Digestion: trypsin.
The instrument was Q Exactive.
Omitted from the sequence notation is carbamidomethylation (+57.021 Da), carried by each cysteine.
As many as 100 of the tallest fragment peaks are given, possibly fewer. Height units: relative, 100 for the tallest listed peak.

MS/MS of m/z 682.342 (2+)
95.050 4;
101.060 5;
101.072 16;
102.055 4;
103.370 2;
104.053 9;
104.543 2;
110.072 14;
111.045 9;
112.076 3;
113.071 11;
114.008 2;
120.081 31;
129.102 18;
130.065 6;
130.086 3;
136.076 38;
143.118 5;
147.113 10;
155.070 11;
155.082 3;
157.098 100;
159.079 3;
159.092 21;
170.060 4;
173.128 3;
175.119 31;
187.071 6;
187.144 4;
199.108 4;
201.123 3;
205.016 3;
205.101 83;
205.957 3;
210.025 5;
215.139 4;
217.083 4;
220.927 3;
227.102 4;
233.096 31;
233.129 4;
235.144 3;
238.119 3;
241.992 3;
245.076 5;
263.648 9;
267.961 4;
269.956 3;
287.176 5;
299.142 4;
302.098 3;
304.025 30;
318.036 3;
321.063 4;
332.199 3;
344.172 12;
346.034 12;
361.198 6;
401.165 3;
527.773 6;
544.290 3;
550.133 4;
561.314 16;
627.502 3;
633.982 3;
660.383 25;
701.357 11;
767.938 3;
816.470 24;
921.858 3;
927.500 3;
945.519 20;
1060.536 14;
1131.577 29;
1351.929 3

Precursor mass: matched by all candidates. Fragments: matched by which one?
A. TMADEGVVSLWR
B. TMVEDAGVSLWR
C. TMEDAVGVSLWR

Chosen: A (TMADEGVVSLWR). Ion matches (b and y): 9 for A, 6 for B and 7 for C.

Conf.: near certain
Identified fragments:
  102.055 immonium E
  104.053 immonium M
  129.102 int GV-28
  157.098 int GV
  159.092 immonium W
  173.128 int SL-28
  175.119 y1
  187.071 int AD
  201.123 int SL
  205.101 a2
  217.083 int DE-28
  233.096 b2
  245.076 int DE
  302.098 int DEG
  344.172 y2-17
  361.198 y2
  401.165 int DEGV
  544.290 y4-17
  561.314 y4
  660.383 y5
  816.470 y7
  927.500 y8-18
  945.519 y8
  1060.536 y9
  1131.577 y10